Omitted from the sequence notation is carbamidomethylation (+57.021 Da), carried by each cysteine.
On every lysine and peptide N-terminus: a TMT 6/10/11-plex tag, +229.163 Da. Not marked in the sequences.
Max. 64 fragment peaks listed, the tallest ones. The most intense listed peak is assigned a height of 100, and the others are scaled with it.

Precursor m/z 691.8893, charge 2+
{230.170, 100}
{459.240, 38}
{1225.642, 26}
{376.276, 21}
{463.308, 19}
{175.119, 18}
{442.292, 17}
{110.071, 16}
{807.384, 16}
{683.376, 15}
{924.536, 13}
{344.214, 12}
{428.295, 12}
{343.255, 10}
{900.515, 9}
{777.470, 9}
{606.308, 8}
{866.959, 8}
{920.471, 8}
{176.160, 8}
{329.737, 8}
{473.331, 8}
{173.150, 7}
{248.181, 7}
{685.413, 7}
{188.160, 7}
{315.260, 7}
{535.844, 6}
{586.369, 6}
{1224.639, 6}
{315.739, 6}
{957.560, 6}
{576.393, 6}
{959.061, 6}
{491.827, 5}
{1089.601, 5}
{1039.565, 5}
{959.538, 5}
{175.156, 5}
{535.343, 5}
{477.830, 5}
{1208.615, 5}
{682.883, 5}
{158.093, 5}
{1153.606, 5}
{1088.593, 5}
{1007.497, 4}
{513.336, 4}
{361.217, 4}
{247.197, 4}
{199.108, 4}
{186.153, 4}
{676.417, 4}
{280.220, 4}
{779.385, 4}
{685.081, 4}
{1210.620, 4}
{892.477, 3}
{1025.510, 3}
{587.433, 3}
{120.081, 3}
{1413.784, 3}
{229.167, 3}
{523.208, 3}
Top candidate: NDFSNISK
Certainty: very strong
Monoisotopic mass: 1381.7607 Da
Matched intensity: 48%
Bonds covered: 6 of 7
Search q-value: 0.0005
Measured neutral mass: 1381.764 Da
Residues the ladder does not order: S4-N5
Fragment annotation:
{230.170, 100} = intact tag
{459.240, 38} = b(2)
{1225.642, 26} = ?
{376.276, 21} = y(1)
{463.308, 19} = y(2)
{175.119, 18} = ?
{442.292, 17} = ?
{110.071, 16} = ?
{807.384, 16} = b(5)
{683.376, 15} = precursor-NH3++
{924.536, 13} = y(6)
{344.214, 12} = b(1)
{428.295, 12} = ?
{343.255, 10} = ?
{900.515, 9} = ?
{777.470, 9} = y(5)
{606.308, 8} = b(3)
{866.959, 8} = ?
{920.471, 8} = b(6)
{176.160, 8} = ?
{329.737, 8} = ?
{473.331, 8} = ?
{173.150, 7} = ?
{248.181, 7} = ?
{685.413, 7} = ?
{188.160, 7} = ?
{315.260, 7} = ?
{535.844, 6} = ?
{586.369, 6} = ?
{1224.639, 6} = ?
{315.739, 6} = ?
{957.560, 6} = ?
{576.393, 6} = y(3)
{959.061, 6} = ?
{491.827, 5} = ?
{1089.601, 5} = ?
{1039.565, 5} = y(7)
{959.538, 5} = ?
{175.156, 5} = ?
{535.343, 5} = ?
{477.830, 5} = ?
{1208.615, 5} = ?
{682.883, 5} = precursor-H2O++
{158.093, 5} = ?
{1153.606, 5} = ?
{1088.593, 5} = ?
{1007.497, 4} = b(7)
{513.336, 4} = ?
{361.217, 4} = ?
{247.197, 4} = ?
{199.108, 4} = ?
{186.153, 4} = ?
{676.417, 4} = ?
{280.220, 4} = ?
{779.385, 4} = a(5)
{685.081, 4} = ?
{1210.620, 4} = ?
{892.477, 3} = a(6)
{1025.510, 3} = ?
{587.433, 3} = ?
{120.081, 3} = immonium F
{1413.784, 3} = ?
{229.167, 3} = ?
{523.208, 3} = ?

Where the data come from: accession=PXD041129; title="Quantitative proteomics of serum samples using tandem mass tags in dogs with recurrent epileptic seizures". Biological source: Canis lupus. Serum proteomes of dogs were compared across four groups: healthy controls, idiopathic epilepsy with antiepileptic medication, idiopathic epilepsy without medication, and structural epilepsy. Samples were labeled with TMT six-plex and pooled with an internal standard. The sample: material: serum. The protease here was trypsin. The instrument used was Q Exactive.